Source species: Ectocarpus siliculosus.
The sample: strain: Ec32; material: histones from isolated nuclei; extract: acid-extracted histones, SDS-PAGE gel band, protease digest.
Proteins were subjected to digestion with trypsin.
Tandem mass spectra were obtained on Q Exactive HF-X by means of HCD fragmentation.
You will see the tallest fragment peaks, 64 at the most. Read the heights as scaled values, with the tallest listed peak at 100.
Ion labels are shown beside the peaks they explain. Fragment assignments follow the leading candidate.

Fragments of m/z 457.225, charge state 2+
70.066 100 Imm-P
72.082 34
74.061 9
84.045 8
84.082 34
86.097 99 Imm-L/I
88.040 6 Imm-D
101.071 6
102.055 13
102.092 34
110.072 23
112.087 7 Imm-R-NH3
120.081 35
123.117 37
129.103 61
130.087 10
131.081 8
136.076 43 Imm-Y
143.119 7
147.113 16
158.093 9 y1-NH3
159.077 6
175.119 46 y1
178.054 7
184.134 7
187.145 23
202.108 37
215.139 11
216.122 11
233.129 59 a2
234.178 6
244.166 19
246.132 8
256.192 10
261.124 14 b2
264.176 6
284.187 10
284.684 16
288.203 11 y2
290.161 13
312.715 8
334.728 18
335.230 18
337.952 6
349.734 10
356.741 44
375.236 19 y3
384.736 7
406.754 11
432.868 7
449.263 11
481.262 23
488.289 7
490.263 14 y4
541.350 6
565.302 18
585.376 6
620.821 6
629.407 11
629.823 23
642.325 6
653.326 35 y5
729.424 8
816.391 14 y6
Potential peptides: {"PYYDSLR": "99%"}
Molecular formula: C42H60N10O13 | Monoisotopic mass: 912.4341 Da | Intensity explained: 38% | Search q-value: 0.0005 | Protein's organism: Ectocarpus siliculosus | Precursor neutral mass: 912.435 Da